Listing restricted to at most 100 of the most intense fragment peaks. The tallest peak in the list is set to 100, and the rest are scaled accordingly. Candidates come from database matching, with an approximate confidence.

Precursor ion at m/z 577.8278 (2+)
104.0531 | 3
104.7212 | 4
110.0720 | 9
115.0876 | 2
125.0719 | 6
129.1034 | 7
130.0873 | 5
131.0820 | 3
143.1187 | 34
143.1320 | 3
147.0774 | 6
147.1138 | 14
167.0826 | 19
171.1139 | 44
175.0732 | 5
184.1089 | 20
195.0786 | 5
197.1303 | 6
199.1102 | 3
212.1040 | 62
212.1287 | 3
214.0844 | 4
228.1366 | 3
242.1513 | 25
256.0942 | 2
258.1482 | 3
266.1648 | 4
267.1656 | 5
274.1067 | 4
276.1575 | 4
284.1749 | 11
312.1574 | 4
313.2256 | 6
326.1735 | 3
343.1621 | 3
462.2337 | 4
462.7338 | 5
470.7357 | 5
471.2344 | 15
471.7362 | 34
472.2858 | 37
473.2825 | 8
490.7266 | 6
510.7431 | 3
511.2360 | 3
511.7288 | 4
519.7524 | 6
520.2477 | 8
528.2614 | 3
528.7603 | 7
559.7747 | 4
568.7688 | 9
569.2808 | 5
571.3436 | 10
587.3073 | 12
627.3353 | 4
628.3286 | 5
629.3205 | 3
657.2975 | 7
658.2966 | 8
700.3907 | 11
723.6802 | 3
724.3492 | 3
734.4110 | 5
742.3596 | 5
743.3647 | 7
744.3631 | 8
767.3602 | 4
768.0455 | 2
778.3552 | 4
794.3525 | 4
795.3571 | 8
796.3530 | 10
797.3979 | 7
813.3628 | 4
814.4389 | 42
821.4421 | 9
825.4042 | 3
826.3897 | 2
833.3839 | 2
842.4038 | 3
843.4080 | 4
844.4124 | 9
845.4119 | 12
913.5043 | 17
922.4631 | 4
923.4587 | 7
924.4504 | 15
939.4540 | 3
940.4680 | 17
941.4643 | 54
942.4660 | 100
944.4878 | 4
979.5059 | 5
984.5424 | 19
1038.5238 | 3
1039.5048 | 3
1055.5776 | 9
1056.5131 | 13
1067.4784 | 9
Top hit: VAAVNLDPVEK (confident)
Mods: none | Formula: C51H87N13O17 | Matched intensity: 25% | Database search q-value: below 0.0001 | Source protein: AmmeMemoRadiSam system radical SAM enzyme (amrS, A0A4V0YR18) | Measured neutral mass: 1153.641 Da
Peak labels: 147.1138 = y1 +K; 276.1575 = y2 +E; 587.3073 = y5 +DPV; 700.3907 = y6 +L; 814.4389 = y7 +N; 913.5043 = y8 +V; 984.5424 = y9 +A; 1055.5776 = y10 +A; 171.1139 = b2 +VA; 242.1513 = b3 +A; 129.1034 = y1-18; 130.0873 = y1-17; 258.1482 = y2-18; 143.1187 = a2; 312.1574 = int DPV; 326.1735 = int LDP; 343.1621 = int NLD

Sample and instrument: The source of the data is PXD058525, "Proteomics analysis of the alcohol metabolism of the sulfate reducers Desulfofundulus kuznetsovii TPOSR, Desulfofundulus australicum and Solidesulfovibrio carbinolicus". Experimental condition: material: cells; genotype: wild type; treatment: electron donor: methanol; dose: 20 mM; medium: sulfate basal medium with cobalt and vitamin B12; time: mid-exponential phase. Proteins were subjected to digestion with trypsin. Tandem mass spectra were obtained on Orbitrap Exploris 480 by means of HCD fragmentation.